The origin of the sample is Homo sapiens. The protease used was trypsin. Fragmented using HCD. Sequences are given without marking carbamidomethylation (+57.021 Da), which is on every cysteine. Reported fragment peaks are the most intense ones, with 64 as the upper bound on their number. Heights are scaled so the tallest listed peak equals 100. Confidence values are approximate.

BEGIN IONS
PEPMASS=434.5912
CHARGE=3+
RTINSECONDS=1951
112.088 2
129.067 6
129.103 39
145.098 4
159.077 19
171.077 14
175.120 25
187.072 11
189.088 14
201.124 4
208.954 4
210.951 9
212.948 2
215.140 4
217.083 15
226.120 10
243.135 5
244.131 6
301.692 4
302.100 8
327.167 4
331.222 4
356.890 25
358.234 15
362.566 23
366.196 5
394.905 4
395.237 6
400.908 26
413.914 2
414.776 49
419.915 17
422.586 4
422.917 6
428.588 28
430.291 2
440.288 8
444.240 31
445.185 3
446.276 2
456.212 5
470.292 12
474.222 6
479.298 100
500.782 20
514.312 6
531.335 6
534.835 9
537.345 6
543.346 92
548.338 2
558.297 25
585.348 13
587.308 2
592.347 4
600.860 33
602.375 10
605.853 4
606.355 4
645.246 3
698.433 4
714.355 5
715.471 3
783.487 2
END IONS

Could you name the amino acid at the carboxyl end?
Arginine, R.

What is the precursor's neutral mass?
By the relation M = (m/z − 1.00728) × 3, M is 1300.752 Da.

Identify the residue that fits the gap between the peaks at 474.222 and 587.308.
Measured gap 113.086 versus residue mass 113.084: a match to leucine or isoleucine (L/I).

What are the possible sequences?
1. TDKELIATVRR: 99%

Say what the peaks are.
112.088 (Imm-R-NH3), 175.120 (y1), 189.088 (a2), 201.124 (internal-TV), 215.140 (internal-EL-CO), 217.083 (b2), 243.135 (internal-EL), 244.131 (internal-DK), 301.692 (y5 2+), 327.167 (b3-H2O), 331.222 (y2), 358.234 (y6 2+), 362.566 (y9 3+), 400.908 (y10 3+), 414.776 (y7 2+), 428.588 (prec-H2O 3+), 430.291 (y3), 456.212 (b4-H2O), 470.292 (y8-H2O 2+), 474.222 (b4), 479.298 (y8 2+), 514.312 (y4-NH3), 531.335 (y4), 534.835 (y9-NH3 2+), 543.346 (y9 2+), 585.348 (y5-NH3), 587.308 (b5), 592.347 (y10-NH3 2+), 600.860 (y10 2+), 602.375 (y5), 698.433 (y6-NH3)